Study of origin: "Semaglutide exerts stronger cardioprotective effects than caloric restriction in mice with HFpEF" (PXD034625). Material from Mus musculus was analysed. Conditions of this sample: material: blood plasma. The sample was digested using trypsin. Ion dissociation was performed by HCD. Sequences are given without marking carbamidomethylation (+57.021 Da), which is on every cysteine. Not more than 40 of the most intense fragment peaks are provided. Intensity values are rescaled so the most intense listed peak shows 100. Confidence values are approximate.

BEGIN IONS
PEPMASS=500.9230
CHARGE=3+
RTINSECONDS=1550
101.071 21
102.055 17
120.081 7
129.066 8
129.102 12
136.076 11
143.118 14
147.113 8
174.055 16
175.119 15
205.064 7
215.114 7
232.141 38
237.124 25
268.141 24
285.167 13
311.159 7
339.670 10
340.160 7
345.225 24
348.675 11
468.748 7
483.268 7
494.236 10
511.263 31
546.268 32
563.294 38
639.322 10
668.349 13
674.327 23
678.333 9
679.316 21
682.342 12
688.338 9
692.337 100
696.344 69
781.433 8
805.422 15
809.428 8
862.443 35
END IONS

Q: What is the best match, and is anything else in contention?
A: QRPEQGLEW[Dioxidation]IGR
Confidence: 90%

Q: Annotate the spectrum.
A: 101.07 is a1+, 102.06 is E immonium, 175.12 is y1+, 215.11 is y2-NH3+, 232.14 is y2+, 268.14 is b2-NH3+, 285.17 is b2+, 311.16 is b5-H2O++, 339.67 is b6-H2O++, 340.16 is b6-NH3++, 345.23 is y3+, 348.68 is b6++, 483.27 is a4+, 494.24 is b4-NH3+, 511.26 is b4+, 546.27 is y4-NH3+, 563.29 is y4+, 639.32 is b5+, 668.35 is a6+, 674.33 is y5-H2O+, 678.33 is b6-H2O+, 679.32 is b6-NH3+, 692.34 is y5+, 696.34 is b6+, 781.43 is a7+, 805.42 is y6+, 809.43 is b7+, 862.44 is y7+

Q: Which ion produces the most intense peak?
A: The peak at m/z 692.337 is assigned to y5+, which represents the last 5 residues (EWIGR), charge 1+.

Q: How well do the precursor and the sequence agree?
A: Error -0.6 ppm vs. calculated m/z 500.9233.

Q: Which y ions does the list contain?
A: y1, y2, y3, y4, y5, y6 and y7.